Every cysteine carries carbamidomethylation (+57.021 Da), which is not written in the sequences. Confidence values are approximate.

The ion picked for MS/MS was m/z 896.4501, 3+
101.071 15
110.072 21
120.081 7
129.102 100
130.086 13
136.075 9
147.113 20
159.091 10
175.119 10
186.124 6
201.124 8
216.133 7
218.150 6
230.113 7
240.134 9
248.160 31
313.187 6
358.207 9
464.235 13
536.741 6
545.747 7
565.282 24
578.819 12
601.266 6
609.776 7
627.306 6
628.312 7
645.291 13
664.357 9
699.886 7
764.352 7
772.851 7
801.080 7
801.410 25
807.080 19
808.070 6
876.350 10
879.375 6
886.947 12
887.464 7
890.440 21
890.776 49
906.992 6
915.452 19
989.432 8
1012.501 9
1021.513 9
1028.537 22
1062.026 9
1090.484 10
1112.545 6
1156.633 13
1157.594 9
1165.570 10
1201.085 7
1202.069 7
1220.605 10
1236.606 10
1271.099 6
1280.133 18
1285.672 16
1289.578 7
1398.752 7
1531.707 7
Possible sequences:
  KSAACQDDLTQALEKLNHVTSETK: 0.99
PTMs: only the fixed ones
Molecular formula: C111H187N33O42S
Calculated mass: 2686.3232 Da
Error: +2.0 ppm
Explained intensity: 81%
Protein match: Polyamine-modulated factor 1-binding protein 1 (PMFBP1, Q8TBY8)
Assigned peaks:
ion	m/z
y1-H2O	129.10
prec-NH3^3+	890.78
y2	248.16
y7	801.41
y5	565.28
y9	1028.54
prec-H2O^3+	890.44
immonium H	110.07
y1	147.11
y8	915.45
y23^2+	1280.13
y11	1285.67
immonium Q	101.07
y4	464.24
y1-NH3	130.09
b12^2+	645.29
y10	1156.63
y10^2+	578.82
b16^2+	886.95
y20^2+	1165.57
b8	876.35
b22^2+	1220.61
b10	1090.48
y22^2+	1236.61
b4	358.21
b18^2+	1012.50
b19^2+	1062.03
y6	664.36
y18^2+	1021.51
b9	989.43
internal-VT	201.12
y21^2+	1201.09
b2	216.13
b12	1289.58
y12^2+	699.89
b14	1531.71
internal-TQ	230.11
b10^2+	545.75
b11^2+	609.78
y12	1398.75
b20^2+	1112.55
b10-H2O^2+	536.74
b11-NH3^2+	601.27
internal-QAL	313.19
b23^2+	1271.10

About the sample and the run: Organism(s): Homo sapiens. The sample: material: ejaculated spermatozoa. Protease used: trypsin. Fragmentation was done with HCD.